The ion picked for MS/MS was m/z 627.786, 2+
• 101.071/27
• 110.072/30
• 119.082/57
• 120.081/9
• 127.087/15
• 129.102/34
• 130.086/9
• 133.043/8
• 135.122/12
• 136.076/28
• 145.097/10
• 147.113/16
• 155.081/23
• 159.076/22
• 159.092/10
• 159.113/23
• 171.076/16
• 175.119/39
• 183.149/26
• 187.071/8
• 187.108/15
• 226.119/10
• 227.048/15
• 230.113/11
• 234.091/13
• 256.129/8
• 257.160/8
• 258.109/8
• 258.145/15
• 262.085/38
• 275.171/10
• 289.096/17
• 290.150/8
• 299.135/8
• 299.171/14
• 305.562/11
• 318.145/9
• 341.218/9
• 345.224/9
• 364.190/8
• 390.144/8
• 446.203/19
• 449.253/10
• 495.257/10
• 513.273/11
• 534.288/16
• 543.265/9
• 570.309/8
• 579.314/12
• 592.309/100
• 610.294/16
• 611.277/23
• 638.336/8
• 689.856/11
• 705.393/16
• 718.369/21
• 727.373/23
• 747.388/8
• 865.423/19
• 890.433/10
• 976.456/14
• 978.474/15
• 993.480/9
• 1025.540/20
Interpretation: TC(cam)QC(cam)LPGYQK
Estimated confidence: 0.99
Mods: carbamidomethylation on C2 and carbamidomethylation on C4
Calculated monoisotopic mass: 1253.5533 Da
Explained intensity: 38%
Cleavages seen: 7 of 9
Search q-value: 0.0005
Species: Mus musculus
Order taken from the database: T1-C2, G7-Y8
What each peak is: 101.07 = imm. Q, 129.10 = y1-H2O, 130.09 = y1-NH3, 133.04 = imm. C(cam), 136.08 = imm. Y, 147.11 = y1, 234.09 = a2, 257.16 = y2-H2O, 258.15 = y2-NH3, 262.09 = b2, 275.17 = y2, 318.15 = int(PGY), 390.14 = b3, 446.20 = int(PGYQ), 495.26 = y4, 592.31 = y5, 705.39 = y6, 865.42 = y7, 976.46 = y8-NH3, 993.48 = y8

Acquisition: Taxonomy: Mus musculus. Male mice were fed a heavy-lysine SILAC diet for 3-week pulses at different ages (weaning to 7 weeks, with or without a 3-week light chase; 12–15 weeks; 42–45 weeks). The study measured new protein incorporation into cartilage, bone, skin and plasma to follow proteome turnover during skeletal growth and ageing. Bone/cartilage: DTT/IAA, 4 M GuHCl, trypsin; plasma and cryomilled skin: urea/SDS extraction, methanol/chloroform precipitation, trypsin; C18 SPE. Nano-LC (50 cm EASY-Spray, 60 min gradient) on Orbitrap Fusion Lumos or Q Exactive HF. Conditions of this sample: treatment: pulsed SILAC heavy lysine diet. Protein cleavage by trypsin. For these spectra the fragmentation method was HCD.